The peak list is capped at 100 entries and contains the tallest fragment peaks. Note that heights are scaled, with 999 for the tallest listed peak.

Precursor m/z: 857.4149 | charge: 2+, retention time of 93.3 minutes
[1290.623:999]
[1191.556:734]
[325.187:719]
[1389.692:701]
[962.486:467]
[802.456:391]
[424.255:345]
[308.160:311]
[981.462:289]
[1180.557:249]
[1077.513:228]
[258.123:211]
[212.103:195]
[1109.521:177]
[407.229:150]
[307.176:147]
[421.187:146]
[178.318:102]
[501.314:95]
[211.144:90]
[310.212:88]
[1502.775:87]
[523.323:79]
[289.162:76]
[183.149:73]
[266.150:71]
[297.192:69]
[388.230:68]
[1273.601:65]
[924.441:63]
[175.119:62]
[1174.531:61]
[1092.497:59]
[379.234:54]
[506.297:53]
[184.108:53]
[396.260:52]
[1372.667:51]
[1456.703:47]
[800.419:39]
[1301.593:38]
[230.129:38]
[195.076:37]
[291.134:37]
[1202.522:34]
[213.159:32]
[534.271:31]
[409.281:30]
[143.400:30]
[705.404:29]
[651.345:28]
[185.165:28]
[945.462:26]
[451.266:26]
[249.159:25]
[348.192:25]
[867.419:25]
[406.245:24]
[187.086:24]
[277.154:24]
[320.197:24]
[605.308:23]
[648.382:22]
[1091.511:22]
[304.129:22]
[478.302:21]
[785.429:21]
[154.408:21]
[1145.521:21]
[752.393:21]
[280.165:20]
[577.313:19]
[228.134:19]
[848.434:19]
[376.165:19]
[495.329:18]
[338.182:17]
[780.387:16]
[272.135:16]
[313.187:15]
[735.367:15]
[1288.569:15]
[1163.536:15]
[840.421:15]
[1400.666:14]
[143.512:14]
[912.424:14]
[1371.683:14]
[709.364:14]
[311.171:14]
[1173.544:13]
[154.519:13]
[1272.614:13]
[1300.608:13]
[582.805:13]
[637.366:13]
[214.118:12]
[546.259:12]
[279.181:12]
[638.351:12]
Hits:
#1 AWYLAQGGSEAELYR | high
Monoisotopic mass: 1712.8158 Da; Error: -0.3 ppm; Explained intensity: 17%; Bonds covered: 12 of 14; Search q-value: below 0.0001; Measured neutral mass: 1712.815 Da; Residues whose order the peaks leave open: A1-W2, A11-E12
Fragment matches: y1 +R = 175.119; y2 +Y = 338.182; y3 +L = 451.266; y5 +AE = 651.345; y6 +E = 780.387; y7 +S = 867.419; y8 +G = 924.441; y9 +G = 981.462; y10 +Q = 1109.521; y11 +A = 1180.557; y13 +YL = 1456.703; b2 +AW = 258.123; b3 +Y = 421.187; b4 +L = 534.271; b5 +A = 605.308; y10-H2O = 1091.511; y10-NH3 = 1092.497; y10-H2O++ = 546.259; y11-NH3 = 1163.536; a2 = 230.129; a5 = 577.313
Looks chimeric with: NPIVVNDC(cam)PGFLVNR (2+), giving b2 = 212.103; y2 = 289.162; b3 = 325.187; y3 = 388.230; b4 = 424.255; y4 = 501.314; b5 = 523.323; b6 = 637.366; y5 = 648.382; y6 = 705.404; b7 = 752.393; y7 = 802.456; b8 = 912.424; y8 = 962.486; y9 = 1077.513; y10 = 1191.556; y11 = 1290.623; y12 = 1389.692; y13 = 1502.775

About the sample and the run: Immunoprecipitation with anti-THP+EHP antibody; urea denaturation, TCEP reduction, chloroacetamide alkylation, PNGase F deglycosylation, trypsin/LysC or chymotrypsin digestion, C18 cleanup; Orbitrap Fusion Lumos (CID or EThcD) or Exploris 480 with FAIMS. Experimental condition: organism: Homo sapiens; method: Orbitrap Fusion Lumos, trypsin digest, EThcD. Proteins were proteolysed with trypsin. The fragmentation method was HCD.